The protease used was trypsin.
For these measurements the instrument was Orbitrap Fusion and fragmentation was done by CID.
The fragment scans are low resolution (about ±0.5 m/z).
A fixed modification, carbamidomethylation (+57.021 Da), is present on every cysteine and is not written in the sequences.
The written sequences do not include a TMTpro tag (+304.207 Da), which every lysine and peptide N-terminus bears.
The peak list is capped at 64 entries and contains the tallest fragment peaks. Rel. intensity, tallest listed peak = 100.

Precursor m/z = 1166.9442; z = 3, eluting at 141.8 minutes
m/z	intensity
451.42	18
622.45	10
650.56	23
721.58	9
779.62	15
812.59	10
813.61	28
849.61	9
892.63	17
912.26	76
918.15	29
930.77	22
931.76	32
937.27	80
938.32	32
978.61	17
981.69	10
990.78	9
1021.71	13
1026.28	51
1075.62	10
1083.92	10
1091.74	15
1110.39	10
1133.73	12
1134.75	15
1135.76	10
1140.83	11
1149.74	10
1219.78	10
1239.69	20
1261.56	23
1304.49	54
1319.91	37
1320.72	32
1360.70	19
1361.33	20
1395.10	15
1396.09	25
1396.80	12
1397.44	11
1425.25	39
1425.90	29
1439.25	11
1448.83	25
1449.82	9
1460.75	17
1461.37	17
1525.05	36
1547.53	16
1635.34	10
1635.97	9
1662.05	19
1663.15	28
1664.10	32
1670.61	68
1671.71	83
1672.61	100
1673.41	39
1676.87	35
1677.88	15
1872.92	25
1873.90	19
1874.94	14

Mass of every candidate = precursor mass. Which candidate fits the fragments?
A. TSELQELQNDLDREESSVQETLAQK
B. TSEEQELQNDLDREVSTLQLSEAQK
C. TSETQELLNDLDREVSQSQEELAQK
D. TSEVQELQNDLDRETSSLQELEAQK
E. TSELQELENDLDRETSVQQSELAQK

Option D: TSEVQELQNDLDRETSSLQELEAQK. Series b and y, matched ions: 10 for A, 11 for B, 16 for C, 29 for D and 11 for E.

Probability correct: 99%
Assigned peaks: y1 at 451.42, b3 at 622.45, y3 at 650.56, b4 at 721.58, y4 at 779.62, b5 at 849.61, y5 at 892.63, y13++ at 912.26, b6 at 978.61, b14++ at 981.69, y6 at 1021.71, y15++ at 1026.28, b16++ at 1075.62, y16++ at 1083.92, b7 at 1091.74, b17-H2O++ at 1110.39, y17++ at 1140.83, y7 at 1149.74, b8 at 1219.78, b19++ at 1239.69, y19++ at 1261.56, b20++ at 1304.49, b21++ at 1360.70, b22++ at 1425.25, y22++ at 1439.25, b10 at 1448.83, b10 13C at 1449.82, b23++ at 1460.75, b24++ at 1525.05, y24++ at 1547.53, b12 at 1676.87, b12 13C at 1677.88